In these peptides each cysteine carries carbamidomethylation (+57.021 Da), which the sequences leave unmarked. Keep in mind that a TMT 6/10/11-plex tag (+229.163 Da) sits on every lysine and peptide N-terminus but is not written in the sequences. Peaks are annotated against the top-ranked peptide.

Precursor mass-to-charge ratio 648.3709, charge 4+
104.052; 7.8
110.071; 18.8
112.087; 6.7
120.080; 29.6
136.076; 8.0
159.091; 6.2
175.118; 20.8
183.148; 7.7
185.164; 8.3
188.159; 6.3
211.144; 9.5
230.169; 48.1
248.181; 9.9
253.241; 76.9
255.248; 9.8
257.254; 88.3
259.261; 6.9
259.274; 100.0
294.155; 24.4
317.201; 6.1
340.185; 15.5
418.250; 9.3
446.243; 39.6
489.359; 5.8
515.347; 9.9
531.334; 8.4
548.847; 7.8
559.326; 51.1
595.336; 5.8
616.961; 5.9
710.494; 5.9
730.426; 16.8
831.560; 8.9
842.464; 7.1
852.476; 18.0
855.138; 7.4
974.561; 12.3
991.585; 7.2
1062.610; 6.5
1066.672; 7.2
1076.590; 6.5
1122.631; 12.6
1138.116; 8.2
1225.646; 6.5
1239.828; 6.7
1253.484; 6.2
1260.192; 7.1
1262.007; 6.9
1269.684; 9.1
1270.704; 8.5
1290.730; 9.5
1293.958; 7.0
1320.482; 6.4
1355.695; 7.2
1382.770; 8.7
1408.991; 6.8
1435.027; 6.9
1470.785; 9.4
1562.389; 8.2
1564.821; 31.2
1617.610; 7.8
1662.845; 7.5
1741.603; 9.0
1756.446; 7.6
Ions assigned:
175.118,y1 +R
831.560,y5
991.585,y6 +C
1122.631,y7 +M
1269.684,y8 +F
1382.770,y9 +L
317.201,b1 +S
446.243,b2 +E
559.326,b3 +L
515.347,y2-NH3
974.561,y6-NH3
852.476,b6-NH3
1062.610,b8-NH3
418.250,a2
531.334,a3
340.185,internal ELP
104.052,imm(M)
112.087,imm(R-NH3)
120.080,imm(F)
230.169,intact tag
First choice: SELPGRPLELFMCSVLKR - confident
Mods: only the fixed ones; Molecular formula: C110[13C]8H198N28[15N]2O30S2; Error: +0.2 ppm; Explained intensity: 35%; Bonds covered: 9 of 17; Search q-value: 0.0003; Measured neutral mass: 2589.454 Da; Order taken from the database: P4-E9, S14-K17

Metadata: Source organism: Mytilus galloprovincialis. The sample: run type: fraction series; material: gills; mixed conditions: control, solvent control (acetone) and TDCPP 10 µg/L at 7 and 28 days; extract: high pH reversed-phase peptide fraction; fraction: fraction 8. The protease here was trypsin. Which instrument? LTQ Orbitrap Elite.